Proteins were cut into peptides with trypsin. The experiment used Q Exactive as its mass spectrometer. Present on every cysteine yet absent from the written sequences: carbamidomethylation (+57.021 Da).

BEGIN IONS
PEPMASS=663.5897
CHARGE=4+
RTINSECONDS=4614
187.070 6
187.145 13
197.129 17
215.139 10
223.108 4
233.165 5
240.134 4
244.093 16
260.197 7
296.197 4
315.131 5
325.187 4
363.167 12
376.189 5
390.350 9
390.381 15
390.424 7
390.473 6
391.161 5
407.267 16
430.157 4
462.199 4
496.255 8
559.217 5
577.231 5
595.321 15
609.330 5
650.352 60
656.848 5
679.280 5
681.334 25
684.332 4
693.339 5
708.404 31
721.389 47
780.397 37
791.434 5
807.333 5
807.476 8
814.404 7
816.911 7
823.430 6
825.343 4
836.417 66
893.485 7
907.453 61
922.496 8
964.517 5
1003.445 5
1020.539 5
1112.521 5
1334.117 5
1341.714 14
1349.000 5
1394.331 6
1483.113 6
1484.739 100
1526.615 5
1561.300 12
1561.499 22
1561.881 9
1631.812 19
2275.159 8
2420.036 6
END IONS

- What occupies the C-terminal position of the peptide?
  Lysine, symbol K.

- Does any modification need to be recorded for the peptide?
  Modifications to report: none.

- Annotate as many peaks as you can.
  internal AD 187.07, b2+ 197.13, internal DAG 244.09, y2+ 260.20, b3+ 296.20, internal ADAG 315.13, internal PVGA 325.19, internal DFL 376.19, internal GADF 391.16, y3+ 407.27, internal PVGAGN 496.26, b7+ 595.32, y6+ 650.35, b8+ 708.40, y7+ 721.39, b9+ 807.48, y8+ 836.42, y9+ 907.45, b10+ 922.50, y10+ 1020.54, b15+ 1484.74, b16+ 1631.81

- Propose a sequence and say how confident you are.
  #1 VPVGAGNIVDKDGFDFLADAGADFIK (confident, 99%)

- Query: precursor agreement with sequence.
  The calculated m/z is 663.5892, so the error is +0.7 ppm.

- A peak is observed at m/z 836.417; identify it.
  m/z 836.417 is labelled y8+, which refers to the last 8 residues (DAGADFIK), charge 1+.